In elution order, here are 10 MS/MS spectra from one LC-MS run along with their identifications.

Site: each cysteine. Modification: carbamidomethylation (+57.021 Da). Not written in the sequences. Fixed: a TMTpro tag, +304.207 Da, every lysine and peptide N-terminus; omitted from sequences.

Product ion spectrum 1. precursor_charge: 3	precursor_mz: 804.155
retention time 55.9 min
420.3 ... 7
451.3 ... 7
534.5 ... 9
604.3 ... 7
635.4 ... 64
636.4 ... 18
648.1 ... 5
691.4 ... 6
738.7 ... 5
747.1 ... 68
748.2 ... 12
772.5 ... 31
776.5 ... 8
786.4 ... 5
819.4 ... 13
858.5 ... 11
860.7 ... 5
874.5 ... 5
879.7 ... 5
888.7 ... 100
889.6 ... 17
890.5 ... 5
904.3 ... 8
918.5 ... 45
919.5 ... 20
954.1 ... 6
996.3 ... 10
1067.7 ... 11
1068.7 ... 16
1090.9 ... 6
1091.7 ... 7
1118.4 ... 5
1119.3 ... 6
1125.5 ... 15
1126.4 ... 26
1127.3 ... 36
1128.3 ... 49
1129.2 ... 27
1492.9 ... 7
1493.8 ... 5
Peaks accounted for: 420.3: b1+, 451.3: y1+, 534.5: y4++, 604.3: b3+, 635.4: y3+, 636.4: y3+ iso1, 648.1: y6++, 691.4: b4+, 747.1: y8++, 819.4: b6+, 860.7: y11++, 879.7: b12-H2O++, 888.7: b12++, 904.3: y12++, 918.5: b7+, 919.5: b7+ iso1, 996.3: y14++, 1067.7: y4+, 1492.9: y8+, 1493.8: y8+ iso1
Shortlist:
1. DLASGAVPTNLKPSK 99%
Intensity explained: 59%; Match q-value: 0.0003; Order taken from the database: L2-A3, G5-A6, P8-T9, N10-L11, P13-S14

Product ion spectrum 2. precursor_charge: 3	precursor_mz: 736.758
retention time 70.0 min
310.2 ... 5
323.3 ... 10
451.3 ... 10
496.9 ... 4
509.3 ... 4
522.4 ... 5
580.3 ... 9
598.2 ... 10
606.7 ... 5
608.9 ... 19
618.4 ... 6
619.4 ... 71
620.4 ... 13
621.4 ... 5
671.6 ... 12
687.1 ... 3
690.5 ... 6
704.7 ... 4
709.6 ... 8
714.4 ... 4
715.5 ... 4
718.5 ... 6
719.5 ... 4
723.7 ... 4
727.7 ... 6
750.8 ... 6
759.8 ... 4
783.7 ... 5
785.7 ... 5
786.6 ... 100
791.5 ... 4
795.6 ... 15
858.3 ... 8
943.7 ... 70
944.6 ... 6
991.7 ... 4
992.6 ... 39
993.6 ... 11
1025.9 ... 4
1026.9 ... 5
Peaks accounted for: 310.2: y3++, 451.3: y1+, 522.4: y2+, 608.9: y9++, 619.4: y3+, 620.4: y3+ iso1, 687.1: y11++, 690.5: y4+, 709.6: b11++, 786.6: b13-H2O++, 791.5: y5+, 795.6: b13++, 992.6: b7+, 993.6: b7+ iso1
Shortlist:
1. LSSMLGVPAQETAPAK 99%
Intensity explained: 59%; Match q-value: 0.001; Order taken from the database: L1-L5, G6-V7, P8-E11

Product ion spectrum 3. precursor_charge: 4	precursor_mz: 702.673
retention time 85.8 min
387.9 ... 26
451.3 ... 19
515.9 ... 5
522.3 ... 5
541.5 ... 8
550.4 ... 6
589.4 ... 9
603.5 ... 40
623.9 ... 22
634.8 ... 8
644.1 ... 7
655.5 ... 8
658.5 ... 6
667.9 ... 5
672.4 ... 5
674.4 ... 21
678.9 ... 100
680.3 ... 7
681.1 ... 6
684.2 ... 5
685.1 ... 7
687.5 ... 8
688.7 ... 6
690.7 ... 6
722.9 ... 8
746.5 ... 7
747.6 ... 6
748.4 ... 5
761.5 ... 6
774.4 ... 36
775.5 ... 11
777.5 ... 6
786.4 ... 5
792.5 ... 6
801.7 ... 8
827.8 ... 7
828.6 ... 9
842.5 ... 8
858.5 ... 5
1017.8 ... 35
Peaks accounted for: 387.9: y4++, 451.3: y1+, 634.8: b9-H2O++, 644.1: b9++, 687.5: b10++, 761.5: y8++, 774.4: y4+, 775.5: y4+ iso1, 792.5: b12-H2O++, 801.7: b12++, 858.5: b5+, 1017.8: b13++
Shortlist:
1. NVNLIEVSLSDLKPPEK 90%
Intensity explained: 34%; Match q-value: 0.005; Order taken from the database: N1-I5, E6-L9, D11-L12, P14-E16

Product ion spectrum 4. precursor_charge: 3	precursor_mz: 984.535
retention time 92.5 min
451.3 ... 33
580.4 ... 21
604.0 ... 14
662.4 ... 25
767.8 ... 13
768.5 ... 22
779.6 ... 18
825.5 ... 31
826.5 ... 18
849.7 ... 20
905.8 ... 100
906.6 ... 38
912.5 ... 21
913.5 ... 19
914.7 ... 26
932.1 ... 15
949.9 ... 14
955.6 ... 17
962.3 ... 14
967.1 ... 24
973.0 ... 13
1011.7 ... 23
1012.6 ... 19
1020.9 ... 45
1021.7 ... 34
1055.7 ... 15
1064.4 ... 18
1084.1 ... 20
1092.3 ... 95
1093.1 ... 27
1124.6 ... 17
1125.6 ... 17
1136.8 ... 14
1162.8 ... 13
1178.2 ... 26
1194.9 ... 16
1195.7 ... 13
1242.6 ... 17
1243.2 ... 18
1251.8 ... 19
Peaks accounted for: 451.3: y1+, 580.4: y2+, 768.5: y4+, 825.5: y5+, 826.5: y5+ iso1, 905.8: b14-H2O++, 912.5: y6+, 914.7: b14++, 949.9: y15++, 955.6: a6+, 962.3: b15-H2O++, 1011.7: y7+ or b16-H2O++, 1020.9: b16++, 1064.4: b17++, 1092.3: b18++, 1124.6: y8+
Shortlist:
1. DSIYSLAM(ox)NQLGTIIVSGSTEK 90%
Intensity explained: 52%; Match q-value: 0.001; Order taken from the database: D1-A7, M8-I14, I15-V16, S19-T20

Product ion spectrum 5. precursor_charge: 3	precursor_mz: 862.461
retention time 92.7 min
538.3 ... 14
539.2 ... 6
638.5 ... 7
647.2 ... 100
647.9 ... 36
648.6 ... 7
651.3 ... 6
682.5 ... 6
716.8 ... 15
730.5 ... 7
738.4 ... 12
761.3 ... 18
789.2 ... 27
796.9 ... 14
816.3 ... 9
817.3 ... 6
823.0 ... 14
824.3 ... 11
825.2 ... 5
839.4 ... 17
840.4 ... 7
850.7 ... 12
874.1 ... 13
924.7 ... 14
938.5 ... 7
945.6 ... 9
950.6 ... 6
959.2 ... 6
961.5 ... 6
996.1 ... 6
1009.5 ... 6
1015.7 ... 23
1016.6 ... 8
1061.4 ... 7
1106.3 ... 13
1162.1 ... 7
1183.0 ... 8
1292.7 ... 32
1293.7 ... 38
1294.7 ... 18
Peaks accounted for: 538.3: y4+, 539.2: y4+ iso1, 647.2: b10++ or y11++, 651.3: y5+, 682.5: y12++, 730.5: b4+, 738.4: y6+, 789.2: b12++, 824.3: b13++, 839.4: y7+, 840.4: y7+ iso1, 874.1: b14++, 924.7: b15++, 938.5: y8+, 959.2: b16-H2O++, 961.5: b7+, 1009.5: y9+, 1015.7: b17-H2O++, 1106.3: b18++, 1292.7: y11+, 1293.7: b10+, 1294.7: b10+ iso1
Shortlist:
1. AILQSGSFNAPWAVTSLYEAR 99%
Intensity explained: 67%; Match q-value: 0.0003; Order taken from the database: A1-Q4, S5-S7, F8-N9, P11-W12, E19-R21

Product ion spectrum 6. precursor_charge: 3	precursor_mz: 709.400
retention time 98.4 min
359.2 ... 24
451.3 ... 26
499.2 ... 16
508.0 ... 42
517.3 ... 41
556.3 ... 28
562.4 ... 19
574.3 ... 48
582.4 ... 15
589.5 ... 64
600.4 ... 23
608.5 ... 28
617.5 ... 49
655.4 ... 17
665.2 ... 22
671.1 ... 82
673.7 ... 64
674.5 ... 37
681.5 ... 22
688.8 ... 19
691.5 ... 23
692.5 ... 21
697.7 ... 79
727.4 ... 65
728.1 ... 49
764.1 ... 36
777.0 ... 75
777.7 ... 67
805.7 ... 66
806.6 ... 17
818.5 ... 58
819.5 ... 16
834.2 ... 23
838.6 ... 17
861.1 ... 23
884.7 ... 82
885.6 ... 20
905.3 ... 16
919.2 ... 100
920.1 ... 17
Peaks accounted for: 359.2: y3+, 499.2: y5-H2O+, 517.3: y5+, 556.3: y6-H2O+, 574.3: y6+, 589.5: b8++, 671.1: b9++, 727.4: b10++, 777.0: b11++, 805.7: b12++, 834.2: b13++, 861.1: y16++, 884.7: b14++, 919.2: b15-H2O++
Shortlist:
1. TPLIADVYYIVGGTSPR 90%
Intensity explained: 47%; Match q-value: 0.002; Order taken from the database: P2-Y8, S15-R17

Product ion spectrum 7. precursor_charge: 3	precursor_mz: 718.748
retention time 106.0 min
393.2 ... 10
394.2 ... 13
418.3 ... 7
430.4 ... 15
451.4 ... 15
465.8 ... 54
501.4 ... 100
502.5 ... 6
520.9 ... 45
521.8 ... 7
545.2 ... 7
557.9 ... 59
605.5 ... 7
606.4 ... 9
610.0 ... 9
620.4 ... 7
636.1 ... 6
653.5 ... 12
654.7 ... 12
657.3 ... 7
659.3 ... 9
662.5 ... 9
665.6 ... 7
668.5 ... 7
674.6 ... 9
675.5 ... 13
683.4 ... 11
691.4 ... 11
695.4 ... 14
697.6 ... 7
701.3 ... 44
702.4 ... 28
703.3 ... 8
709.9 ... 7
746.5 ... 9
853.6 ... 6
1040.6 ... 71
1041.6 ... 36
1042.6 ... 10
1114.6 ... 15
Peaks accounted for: 418.3: b1+, 430.4: b6++, 465.8: b7++, 501.4: b8++, 520.9: y9++, 557.9: b9++, 606.4: b10++, 620.4: y5+, 657.3: b4-H2O+, 675.5: b4+, 746.5: b5+, 1040.6: y9+, 1041.6: y9+ iso1, 1114.6: b9+
Shortlist:
1. LDAAALAALPPLLDAVCR 90%
Intensity explained: 61%; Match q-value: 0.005; Order taken from the database: D2-A4, P11-L13, D14-R18

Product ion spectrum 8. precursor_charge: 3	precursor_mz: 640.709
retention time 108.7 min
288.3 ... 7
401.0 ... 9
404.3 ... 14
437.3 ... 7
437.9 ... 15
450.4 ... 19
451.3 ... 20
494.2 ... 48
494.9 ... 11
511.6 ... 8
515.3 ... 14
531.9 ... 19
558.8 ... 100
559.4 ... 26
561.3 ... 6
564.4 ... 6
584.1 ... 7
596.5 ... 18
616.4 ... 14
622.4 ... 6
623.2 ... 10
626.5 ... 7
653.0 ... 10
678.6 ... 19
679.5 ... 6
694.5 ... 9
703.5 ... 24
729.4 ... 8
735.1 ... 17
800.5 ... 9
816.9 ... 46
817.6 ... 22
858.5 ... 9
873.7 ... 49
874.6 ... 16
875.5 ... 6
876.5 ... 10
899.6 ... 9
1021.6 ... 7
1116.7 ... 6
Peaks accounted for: 288.3: y2+, 450.4: b6++, 511.6: y8++, 515.3: y4+, 531.9: b7++, 561.3: y9++, 596.5: b8++, 616.4: y5+, 653.0: b9++, 694.5: b10-H2O++, 703.5: b10++, 729.4: y6+, 800.5: b5+, 816.9: b12++, 858.5: y7+, 873.7: b13++, 899.6: b6+, 1021.6: y8+
Shortlist:
1. APLVDVYELTNLLR 99%
Intensity explained: 42%; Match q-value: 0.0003; Order taken from the database: A1-D5, N11-L12

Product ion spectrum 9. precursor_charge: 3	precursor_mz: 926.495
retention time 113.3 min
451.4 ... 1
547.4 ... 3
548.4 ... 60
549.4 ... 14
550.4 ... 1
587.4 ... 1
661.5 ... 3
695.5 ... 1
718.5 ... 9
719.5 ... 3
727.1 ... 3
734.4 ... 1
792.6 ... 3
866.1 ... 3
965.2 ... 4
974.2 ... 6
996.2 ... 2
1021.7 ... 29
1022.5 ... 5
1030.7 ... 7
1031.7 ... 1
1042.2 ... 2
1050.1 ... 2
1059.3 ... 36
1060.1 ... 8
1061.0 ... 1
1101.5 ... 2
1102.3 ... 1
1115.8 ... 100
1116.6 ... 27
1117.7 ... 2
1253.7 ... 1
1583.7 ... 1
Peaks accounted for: 451.4: y1+, 548.4: y2+, 549.4: y2+ iso1, 661.5: y3+, 718.5: y4+, 719.5: y4+ iso1, 727.1: b10++, 734.4: b4+, 792.6: b11++, 866.1: b12++, 965.2: b14-H2O++, 974.2: b14++, 1021.7: b15-H2O++, 1059.3: b16++, 1115.8: b17++, 1253.7: b8+, 1583.7: b11+
Shortlist:
1. NSEVYQEVQAMFDTLGIPK 90%
Intensity explained: 80%; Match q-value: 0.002; Order taken from the database: N1-V4, Y5-V8, Q9-A10, D13-T14

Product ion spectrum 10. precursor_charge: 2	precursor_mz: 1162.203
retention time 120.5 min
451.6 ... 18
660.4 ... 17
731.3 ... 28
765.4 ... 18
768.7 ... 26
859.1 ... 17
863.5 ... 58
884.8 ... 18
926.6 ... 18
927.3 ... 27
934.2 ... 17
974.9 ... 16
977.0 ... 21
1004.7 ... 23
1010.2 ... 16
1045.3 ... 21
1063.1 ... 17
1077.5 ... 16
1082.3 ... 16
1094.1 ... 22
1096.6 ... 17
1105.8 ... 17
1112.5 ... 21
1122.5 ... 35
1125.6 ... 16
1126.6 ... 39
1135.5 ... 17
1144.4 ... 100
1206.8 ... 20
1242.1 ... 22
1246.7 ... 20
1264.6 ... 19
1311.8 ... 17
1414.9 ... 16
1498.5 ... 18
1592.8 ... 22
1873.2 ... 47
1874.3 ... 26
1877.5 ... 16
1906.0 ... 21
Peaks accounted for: 451.6: y1+, 660.4: y9++ or y3-NH3+, 863.5: y5+, 1004.7: b7+, 1077.5: y7+, 1206.8: y8+, 1246.7: b9+, 1592.8: y12+, 1873.2: b15+, 1874.3: b15+ iso1, 1906.0: y15+
Shortlist:
1. ILSISADIETIGEILK 99%
Intensity explained: 30%; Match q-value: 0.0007; Order taken from the database: L2-I4, S5-D7, T10-I11, G12-L15

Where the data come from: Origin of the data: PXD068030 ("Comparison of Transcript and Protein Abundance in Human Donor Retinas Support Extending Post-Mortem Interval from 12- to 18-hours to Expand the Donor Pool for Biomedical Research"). Organism of origin: Homo sapiens. Proteins were subjected to digestion with trypsin. Acquisition: CID on Orbitrap Eclipse. Fragments were measured at unit resolution, so match them within 0.5 m/z.